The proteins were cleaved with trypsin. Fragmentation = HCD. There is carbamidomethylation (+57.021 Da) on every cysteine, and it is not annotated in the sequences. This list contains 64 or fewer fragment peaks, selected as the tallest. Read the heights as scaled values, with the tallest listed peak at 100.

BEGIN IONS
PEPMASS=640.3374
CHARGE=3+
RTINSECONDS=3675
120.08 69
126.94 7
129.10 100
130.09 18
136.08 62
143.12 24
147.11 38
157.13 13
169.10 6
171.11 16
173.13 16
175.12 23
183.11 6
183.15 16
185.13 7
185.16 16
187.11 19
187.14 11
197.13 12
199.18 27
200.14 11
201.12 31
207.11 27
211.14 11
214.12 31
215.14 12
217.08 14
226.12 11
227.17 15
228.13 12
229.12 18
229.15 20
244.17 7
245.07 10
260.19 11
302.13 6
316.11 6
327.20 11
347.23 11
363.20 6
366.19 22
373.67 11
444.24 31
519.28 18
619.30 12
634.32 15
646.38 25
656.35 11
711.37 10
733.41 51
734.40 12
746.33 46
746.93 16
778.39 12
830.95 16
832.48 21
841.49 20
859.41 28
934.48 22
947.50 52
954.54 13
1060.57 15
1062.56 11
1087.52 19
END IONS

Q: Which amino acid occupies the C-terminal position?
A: K, that is, lysine.

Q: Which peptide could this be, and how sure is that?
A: SSKDVNDLLDVSGELSLK [99%]

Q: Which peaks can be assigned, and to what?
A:
  147.11 y1
  260.19 y2
  347.23 y3
  646.38 y6
  733.41 y7
  832.48 y8
  947.50 y9
  1060.57 y10
  746.33 b7
  373.67 b7++
  859.41 b8
  1087.52 b10
  129.10 y1-H2O
  130.09 y1-NH3
  302.13 DVS internal

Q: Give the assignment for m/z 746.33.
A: Peak m/z 746.33 -> b7: the first 7 residues (SSKDVND), charge 1+.